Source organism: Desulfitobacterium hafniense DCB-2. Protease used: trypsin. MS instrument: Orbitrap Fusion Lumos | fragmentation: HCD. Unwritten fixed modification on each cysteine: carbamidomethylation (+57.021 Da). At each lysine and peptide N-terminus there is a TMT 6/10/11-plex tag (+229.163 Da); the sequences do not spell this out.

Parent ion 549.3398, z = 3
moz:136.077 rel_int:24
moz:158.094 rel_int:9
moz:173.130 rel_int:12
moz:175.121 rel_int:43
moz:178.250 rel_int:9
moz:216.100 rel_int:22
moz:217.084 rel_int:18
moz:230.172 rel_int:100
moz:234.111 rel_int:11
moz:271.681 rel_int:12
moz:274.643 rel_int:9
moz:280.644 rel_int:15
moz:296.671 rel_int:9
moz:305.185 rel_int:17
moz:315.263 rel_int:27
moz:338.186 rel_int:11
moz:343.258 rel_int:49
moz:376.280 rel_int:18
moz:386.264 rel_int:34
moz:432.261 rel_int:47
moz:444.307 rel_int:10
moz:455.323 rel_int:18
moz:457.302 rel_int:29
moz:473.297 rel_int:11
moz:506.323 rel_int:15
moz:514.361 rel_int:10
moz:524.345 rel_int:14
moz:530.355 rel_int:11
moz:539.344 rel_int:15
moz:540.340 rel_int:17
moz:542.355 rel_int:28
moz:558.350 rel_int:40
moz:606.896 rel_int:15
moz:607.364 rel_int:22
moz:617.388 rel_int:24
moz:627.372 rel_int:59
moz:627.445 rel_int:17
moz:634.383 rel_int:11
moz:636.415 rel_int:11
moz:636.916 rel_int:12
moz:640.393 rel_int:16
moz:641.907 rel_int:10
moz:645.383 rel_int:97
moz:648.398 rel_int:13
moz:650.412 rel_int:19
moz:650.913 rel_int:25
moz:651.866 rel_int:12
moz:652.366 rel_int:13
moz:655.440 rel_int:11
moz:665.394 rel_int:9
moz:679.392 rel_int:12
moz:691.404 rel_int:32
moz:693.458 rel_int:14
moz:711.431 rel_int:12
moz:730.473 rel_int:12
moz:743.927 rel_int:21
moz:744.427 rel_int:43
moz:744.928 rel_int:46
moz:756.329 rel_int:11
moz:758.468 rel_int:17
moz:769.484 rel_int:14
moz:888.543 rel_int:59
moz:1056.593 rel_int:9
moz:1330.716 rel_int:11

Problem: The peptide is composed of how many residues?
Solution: Length: 11 residues.

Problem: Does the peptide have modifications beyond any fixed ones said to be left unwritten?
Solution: No, none.

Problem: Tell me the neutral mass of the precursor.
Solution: The calculation (m/z − 1.00728) × 3 returns 1644.998 Da.

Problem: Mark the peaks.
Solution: 234.11 (y2 +NT) | 888.54 (y6) | 343.26 (b1 +L) | 457.30 (b2 +N) | 558.35 (b3 +T) | 645.38 (b4 +S) | 758.47 (b5 +I) | 606.90 (b7++ +PK) | 650.41 (b8++ +S) | 216.10 (y2-H2O) | 217.08 (y2-NH3) | 540.34 (b3-H2O) | 627.37 (b4-H2O) | 315.26 (a1) | 530.36 (a3) | 617.39 (a4) | 730.47 (a5) | 524.35 (int(PKS-H2O)) | 542.36 (int(PKS)) | 655.44 (int(SIPK)) | 769.48 (int(PKSIN)) | 230.17 (intact tag) | 650.91 (b8++ isotope)

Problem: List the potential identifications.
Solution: LNTSIPKSINT
Confidence: very strong

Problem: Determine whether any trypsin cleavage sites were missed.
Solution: 1, after K7.

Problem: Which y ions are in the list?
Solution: y2 and y6.

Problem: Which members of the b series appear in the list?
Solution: b1, b2, b3, b4, b5, b7 and b8.

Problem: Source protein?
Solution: L-lactate permease (Dhaf_3391, B8G2Q9), residues 613 to 623.